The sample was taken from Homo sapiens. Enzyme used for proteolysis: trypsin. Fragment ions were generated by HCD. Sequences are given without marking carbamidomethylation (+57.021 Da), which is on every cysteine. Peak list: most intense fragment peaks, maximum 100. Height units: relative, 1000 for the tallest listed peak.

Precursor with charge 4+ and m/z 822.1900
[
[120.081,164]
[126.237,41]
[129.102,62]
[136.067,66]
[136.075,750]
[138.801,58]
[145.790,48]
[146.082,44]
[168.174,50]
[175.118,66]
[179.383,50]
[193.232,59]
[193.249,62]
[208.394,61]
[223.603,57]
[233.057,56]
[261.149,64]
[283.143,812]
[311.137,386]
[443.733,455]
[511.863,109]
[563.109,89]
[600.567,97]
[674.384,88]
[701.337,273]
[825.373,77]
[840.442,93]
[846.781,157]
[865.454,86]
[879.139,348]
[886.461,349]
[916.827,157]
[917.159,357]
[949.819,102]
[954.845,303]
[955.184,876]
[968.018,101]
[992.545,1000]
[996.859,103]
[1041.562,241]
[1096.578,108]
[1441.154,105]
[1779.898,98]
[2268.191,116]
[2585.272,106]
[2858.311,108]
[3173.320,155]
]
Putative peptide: YFLNLVLVDEEDRRYFKQQEIILWR
Probability correct: 0.90
Could also be: -
Monoisotopic mass: 3284.7346 Da | Precursor error: -1.1 ppm | Share of listed intensity explained: 60% | Cleavages seen: 6 of 24 | Protein match: Vacuolar protein sorting-associated protein 26A (VPS26A, O75436) | Location: 272-296
Peak identities: y23+++ (992.545), y22+++ isotope (955.184), a2 (283.143), imm. Y (136.075), b2 (311.137), y21+++ isotope (917.159), y20+++ (879.139), y22+++ (954.845), y24+++ (1041.562), imm. F (120.081), y21+++ (916.827), y16-NH3++ (1096.578), y1 (175.118)